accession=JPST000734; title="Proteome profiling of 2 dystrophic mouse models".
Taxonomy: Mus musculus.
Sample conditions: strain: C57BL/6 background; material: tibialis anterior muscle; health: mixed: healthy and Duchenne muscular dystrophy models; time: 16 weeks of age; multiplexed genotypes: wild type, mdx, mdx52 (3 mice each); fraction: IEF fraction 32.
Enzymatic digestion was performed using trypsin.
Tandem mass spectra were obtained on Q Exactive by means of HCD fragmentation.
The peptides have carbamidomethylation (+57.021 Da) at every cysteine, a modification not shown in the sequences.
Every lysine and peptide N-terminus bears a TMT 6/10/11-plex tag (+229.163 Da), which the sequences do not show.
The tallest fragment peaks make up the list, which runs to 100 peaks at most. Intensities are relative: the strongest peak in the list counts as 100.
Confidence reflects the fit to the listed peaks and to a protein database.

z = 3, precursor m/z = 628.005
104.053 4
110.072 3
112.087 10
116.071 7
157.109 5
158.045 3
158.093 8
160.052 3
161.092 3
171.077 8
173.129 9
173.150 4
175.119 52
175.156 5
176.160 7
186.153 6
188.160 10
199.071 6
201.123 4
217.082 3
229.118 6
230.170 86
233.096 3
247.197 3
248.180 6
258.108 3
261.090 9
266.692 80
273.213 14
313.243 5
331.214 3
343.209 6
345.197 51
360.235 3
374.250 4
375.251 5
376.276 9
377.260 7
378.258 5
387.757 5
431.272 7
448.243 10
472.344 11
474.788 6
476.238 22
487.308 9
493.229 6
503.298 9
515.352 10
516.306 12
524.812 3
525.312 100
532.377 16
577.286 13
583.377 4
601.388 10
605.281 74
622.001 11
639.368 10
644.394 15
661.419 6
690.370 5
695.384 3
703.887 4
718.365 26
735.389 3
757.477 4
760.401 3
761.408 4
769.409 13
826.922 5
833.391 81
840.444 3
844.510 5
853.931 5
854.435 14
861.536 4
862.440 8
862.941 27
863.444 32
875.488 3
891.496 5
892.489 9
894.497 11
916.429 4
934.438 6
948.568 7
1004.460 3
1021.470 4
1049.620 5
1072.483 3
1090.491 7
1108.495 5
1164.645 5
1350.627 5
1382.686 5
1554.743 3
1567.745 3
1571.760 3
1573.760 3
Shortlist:
#1 DMELDTSSIEKR, very high
Modifications: only the fixed ones | Calculated monoisotopic mass: 1880.9919 Da | Backbone bonds with an ion: 11 of 11 | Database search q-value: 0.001 | Protein: Ryanodine receptor 1 (Ryr1, E9PZQ0) | Location: 2944-2955 | Species: Mus musculus | Stretches of unproven order: none
Peaks accounted for: M immonium at 104.053, R-17 immonium at 112.087, y1-18 at 157.109, y1-17 at 158.093, SI-28 internal at 173.129, y1 at 175.119, DT-18 internal at 199.071, SI internal at 201.123, DT internal at 217.082, LD internal at 229.118, tag ion at 230.170, ME-28 internal at 233.096, ME internal at 261.090, y2(2+) at 266.692, y3(2+) at 331.214, b1 at 345.197, y4(2+) at 387.757, y5(2+) at 431.272, a2 at 448.243, y6(2+) at 474.788, b2 at 476.238, EK internal at 487.308, y2-17 at 515.352, y7-18(2+) at 516.306, y7(2+) at 525.312, y2 at 532.377, a3 at 577.286, b3 at 605.281, p-18(3+) at 622.001, y9(2+) at 639.368, y3-17 at 644.394, y3 at 661.419, a4 at 690.370, y10(2+) at 703.887, b4 at 718.365, y4-17 at 757.477, y11-18(2+) at 760.401, y11(2+) at 769.409, b5 at 833.391, y5-17 at 844.510, y5 at 861.536, b6-18 at 916.429, b6 at 934.438, y6 at 948.568, b7 at 1021.470, y7 at 1049.620, b8-18 at 1090.491, b8 at 1108.495, y8 at 1164.645, b10 at 1350.627